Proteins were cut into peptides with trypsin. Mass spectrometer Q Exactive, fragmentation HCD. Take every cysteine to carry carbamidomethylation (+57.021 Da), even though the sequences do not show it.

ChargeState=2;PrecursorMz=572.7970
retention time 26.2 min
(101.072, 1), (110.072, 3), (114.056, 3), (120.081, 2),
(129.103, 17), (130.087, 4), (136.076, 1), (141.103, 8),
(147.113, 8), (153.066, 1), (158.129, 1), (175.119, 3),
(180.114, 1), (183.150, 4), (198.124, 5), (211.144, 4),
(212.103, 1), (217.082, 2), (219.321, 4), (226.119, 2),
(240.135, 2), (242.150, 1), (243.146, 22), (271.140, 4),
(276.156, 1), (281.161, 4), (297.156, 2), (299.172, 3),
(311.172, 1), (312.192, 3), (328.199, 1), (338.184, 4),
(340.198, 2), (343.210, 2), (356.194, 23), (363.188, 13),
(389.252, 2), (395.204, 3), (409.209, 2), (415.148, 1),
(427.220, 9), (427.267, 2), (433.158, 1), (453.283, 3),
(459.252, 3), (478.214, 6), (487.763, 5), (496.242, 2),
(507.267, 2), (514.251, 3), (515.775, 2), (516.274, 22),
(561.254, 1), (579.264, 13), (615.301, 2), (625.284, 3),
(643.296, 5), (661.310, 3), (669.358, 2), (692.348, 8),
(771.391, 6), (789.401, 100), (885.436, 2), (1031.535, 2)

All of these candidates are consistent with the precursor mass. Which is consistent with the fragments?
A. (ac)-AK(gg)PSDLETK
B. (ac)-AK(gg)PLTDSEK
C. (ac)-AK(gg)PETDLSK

B - (ac)-AK(gg)PLTDSEK. Per candidate, the matched b and y ions number 8 for A, 12 for B and 8 for C.

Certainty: high, 99%
Identified fragments:
* 147.113 = y_1
* 276.156 = y_2
* 363.188 = y_3
* 478.214 = y_4
* 579.264 = y_5
* 692.348 = y_6
* 789.401 = y_7
* 395.204 = y_7²⁺
* 1031.535 = y_8
* 516.274 = y_8²⁺
* 114.056 = b_1
* 356.194 = b_2
* 129.103 = y_1-H2O
* 130.087 = y_1-NH3
* 561.254 = y_5-H2O
* 771.391 = y_7-H2O
* 507.267 = y_8-H2O²⁺
* 338.184 = b_2-H2O
* 328.199 = a_2
* 183.150 = PL-CO internal
* 211.144 = PL internal
* 217.082 = TD internal
* 312.192 = PLT internal
* 340.198 = K(gg)P internal
* 427.220 = PLTD internal
* 433.158 = TDSE internal
* 453.283 = K(gg)PL internal
* 514.251 = PLTDS internal
* 643.296 = PLTDSE internal